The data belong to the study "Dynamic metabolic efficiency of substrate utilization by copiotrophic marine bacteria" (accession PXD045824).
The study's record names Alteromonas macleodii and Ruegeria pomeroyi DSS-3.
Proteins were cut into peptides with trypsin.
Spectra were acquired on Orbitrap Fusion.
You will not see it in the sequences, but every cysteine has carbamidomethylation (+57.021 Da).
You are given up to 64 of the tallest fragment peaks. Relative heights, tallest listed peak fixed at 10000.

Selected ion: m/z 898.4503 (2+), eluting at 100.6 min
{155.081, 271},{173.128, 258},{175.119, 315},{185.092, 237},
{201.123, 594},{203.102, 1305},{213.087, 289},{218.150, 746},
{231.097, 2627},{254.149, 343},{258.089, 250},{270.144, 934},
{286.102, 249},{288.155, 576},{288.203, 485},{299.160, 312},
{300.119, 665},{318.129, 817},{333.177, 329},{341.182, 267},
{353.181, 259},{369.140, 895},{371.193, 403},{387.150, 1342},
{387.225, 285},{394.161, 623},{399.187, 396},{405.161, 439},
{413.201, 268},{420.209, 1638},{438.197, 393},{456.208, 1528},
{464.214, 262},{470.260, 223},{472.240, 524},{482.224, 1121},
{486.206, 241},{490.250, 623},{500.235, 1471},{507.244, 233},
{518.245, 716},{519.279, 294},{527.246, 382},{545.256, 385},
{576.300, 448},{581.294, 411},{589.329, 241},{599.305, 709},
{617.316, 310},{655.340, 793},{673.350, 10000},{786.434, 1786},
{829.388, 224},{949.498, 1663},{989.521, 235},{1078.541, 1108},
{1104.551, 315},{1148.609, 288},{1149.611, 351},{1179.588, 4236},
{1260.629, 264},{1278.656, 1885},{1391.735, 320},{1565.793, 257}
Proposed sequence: TESSLVTEYLPGVSDAK
Posterior probability: 0.99
Modifications: none | Formula: C78H126N18O30 | Precursor error: -1.5 ppm | Intensity explained: 83% | Cleavages seen: 14 of 16 | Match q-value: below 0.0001 | Source protein: Cytochrome c domain-containing protein (SPOA0039, Q5LLJ8) | Measured neutral mass: 1794.886 Da
Annotated peaks:
{155.081, 271} <int(PG)>,{173.128, 258} <unknown>,{175.119, 315} <unknown>,{185.092, 237} <unknown>,
{201.123, 594} <y_2-17>,{203.102, 1305} <a_2>,{213.087, 289} <b_2-18>,{218.150, 746} <y_2>,
{231.097, 2627} <b_2>,{254.149, 343} <int(PGV)>,{258.089, 250} <unknown>,{270.144, 934} <int(SSL-18)>,
{286.102, 249} <unknown>,{288.155, 576} <int(SSL)>,{288.203, 485} <unknown>,{299.160, 312} <unknown>,
{300.119, 665} <b_3-18>,{318.129, 817} <b_3>,{333.177, 329} <y_3>,{341.182, 267} <int(PGVS)>,
{353.181, 259} <unknown>,{369.140, 895} <unknown>,{371.193, 403} <unknown>,{387.150, 1342} <b_4-18>,
{387.225, 285} <int(SSLV)>,{394.161, 623} <int(TEY)>,{399.187, 396} <unknown>,{405.161, 439} <b_4>,
{413.201, 268} <unknown>,{420.209, 1638} <y_4>,{438.197, 393} <unknown>,{456.208, 1528} <int(PGVSD)>,
{464.214, 262} <unknown>,{470.260, 223} <unknown>,{472.240, 524} <unknown>,{482.224, 1121} <unknown>,
{486.206, 241} <unknown>,{490.250, 623} <a_5>,{500.235, 1471} <b_5-18>,{507.244, 233} <int(TEYL)>,
{518.245, 716} <b_5>,{519.279, 294} <y_5>,{527.246, 382} <int(PGVSDA)>,{545.256, 385} <unknown>,
{576.300, 448} <y_6>,{581.294, 411} <y_11-18^2>,{589.329, 241} <unknown>,{599.305, 709} <b_6-18>,
{617.316, 310} <b_6>,{655.340, 793} <y_7-18>,{673.350, 10000} <y_7>,{786.434, 1786} <y_8>,
{829.388, 224} <b_8-18>,{949.498, 1663} <y_9>,{989.521, 235} <unknown>,{1078.541, 1108} <y_10>,
{1104.551, 315} <unknown>,{1148.609, 288} <unknown>,{1149.611, 351} <unknown>,{1179.588, 4236} <y_11>,
{1260.629, 264} <unknown>,{1278.656, 1885} <y_12>,{1391.735, 320} <y_13>,{1565.793, 257} <y_15>